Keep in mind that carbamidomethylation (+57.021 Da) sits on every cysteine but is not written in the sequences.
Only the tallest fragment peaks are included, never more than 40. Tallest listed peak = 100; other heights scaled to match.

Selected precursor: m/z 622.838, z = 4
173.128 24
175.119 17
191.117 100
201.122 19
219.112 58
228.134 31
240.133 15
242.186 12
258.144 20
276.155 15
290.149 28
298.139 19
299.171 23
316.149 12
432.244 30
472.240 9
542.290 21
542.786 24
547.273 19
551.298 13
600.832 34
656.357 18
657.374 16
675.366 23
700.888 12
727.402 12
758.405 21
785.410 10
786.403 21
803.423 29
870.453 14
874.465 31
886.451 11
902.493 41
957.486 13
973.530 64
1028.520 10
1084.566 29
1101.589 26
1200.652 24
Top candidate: FAALKLDDVDSIVQAVQKDGVEK
Estimated confidence: 99%
Mods: none; Monoisotopic mass: 2487.3221 Da; Bonds covered: 15 of 22; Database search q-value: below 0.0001; Protein's organism: Phaeodactylum tricornutum
Peak labels: [(173.128, "internal-SI-CO"), (191.117, "a2"), (201.122, "internal-SI"), (219.112, "b2"), (228.134, "internal-VQ"), (242.186, "internal-LK"), (258.144, "y2-H2O"), (276.155, "y2"), (290.149, "b3"), (298.139, "internal-DSI-H2O"), (299.171, "internal-VQA"), (316.149, "internal-DSI"), (432.244, "y4"), (472.240, "internal-KLDD"), (542.290, "y10-H2O(2+)"), (542.786, "y10-NH3(2+)"), (547.273, "y5"), (551.298, "y10(2+)"), (600.832, "y11(2+)"), (657.374, "y12(2+)"), (675.366, "y6"), (700.888, "y13(2+)"), (758.405, "b14(2+)"), (785.410, "y7-H2O"), (786.403, "y7-NH3"), (803.423, "y7"), (874.465, "b8"), (902.493, "y8"), (973.530, "b9"), (1084.566, "y10-NH3"), (1101.589, "y10"), (1200.652, "y11")]

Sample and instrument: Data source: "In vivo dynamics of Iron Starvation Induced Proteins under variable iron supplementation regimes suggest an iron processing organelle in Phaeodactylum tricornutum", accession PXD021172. The sample originates from Phaeodactylum tricornutum. Sample conditions: material: cells. Digestion enzyme: trypsin. Mass spectrometer: Q Exactive Plus.